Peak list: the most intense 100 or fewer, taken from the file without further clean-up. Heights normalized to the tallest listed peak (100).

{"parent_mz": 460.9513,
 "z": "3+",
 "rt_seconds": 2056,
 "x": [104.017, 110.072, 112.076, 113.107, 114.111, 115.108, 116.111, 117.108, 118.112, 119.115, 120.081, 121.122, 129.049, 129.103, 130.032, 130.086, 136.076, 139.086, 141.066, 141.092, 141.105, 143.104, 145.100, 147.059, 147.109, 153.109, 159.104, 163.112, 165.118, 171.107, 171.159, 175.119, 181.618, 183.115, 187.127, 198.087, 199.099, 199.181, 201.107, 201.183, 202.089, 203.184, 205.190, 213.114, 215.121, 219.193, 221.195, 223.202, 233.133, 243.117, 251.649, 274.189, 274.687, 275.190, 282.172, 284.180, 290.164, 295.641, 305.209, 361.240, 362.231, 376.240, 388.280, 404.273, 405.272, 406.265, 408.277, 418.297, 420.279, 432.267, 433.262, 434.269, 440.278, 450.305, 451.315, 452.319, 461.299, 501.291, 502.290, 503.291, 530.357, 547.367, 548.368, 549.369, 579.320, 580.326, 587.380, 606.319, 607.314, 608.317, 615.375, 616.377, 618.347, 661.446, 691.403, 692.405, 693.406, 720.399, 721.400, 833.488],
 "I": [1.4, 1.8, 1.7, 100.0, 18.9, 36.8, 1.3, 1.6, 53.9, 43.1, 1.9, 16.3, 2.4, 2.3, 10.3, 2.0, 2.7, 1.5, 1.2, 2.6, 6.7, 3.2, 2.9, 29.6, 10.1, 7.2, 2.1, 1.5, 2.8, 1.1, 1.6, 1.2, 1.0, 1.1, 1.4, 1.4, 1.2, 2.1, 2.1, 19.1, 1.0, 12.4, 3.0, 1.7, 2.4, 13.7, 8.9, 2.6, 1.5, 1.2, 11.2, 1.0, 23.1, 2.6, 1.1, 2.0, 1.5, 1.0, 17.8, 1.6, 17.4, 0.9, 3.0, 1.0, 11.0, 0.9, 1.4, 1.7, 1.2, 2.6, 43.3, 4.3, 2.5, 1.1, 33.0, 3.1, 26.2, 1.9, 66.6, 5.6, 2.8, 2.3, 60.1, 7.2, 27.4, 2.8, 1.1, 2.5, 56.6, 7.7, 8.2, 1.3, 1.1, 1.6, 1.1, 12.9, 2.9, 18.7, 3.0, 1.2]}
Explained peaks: 451.315 -> y1 +K[iTRAQ8plex] | 548.368 -> y2 +P | 274.687 -> y2++ | 661.446 -> y3 +L | 362.231 -> b1 +[iTRAQ8plex]-G | 607.314 -> b3 +AC[Propionamide] | 720.399 -> b4 +L | 833.488 -> b5 +L | 530.357 -> y2-H2O | 405.272 -> a2 | 579.320 -> a3 | 692.405 -> a4 | 305.209 -> intact tag | 113.107 -> reporter | 114.111 -> reporter | 115.108 -> reporter | 116.111 -> reporter | 117.108 -> reporter | 118.112 -> reporter | 119.115 -> reporter | 121.122 -> reporter | 275.190 -> y2++ 13C | 452.319 -> y1 13C | 549.369 -> y2 13C | 580.326 -> a3 13C | 608.317 -> b3 13C | 693.406 -> a4 13C | 721.400 -> b4 13C
Sequence: [iTRAQ8plex]-GAC[Propionamide]LLPK[iTRAQ8plex] (confidence 55%)
Observed mass: 1379.832 Da

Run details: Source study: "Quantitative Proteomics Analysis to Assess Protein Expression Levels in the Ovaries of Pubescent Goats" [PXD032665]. Sample organism: Capra hircus. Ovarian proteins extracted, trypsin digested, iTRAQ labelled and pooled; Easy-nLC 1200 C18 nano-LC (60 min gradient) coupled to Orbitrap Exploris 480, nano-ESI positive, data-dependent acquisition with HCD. Sample conditions: strain: Anhui white goat; material: ovary; itraq mix: prepubertal and pubertal ovaries. Proteins were cut into peptides with trypsin.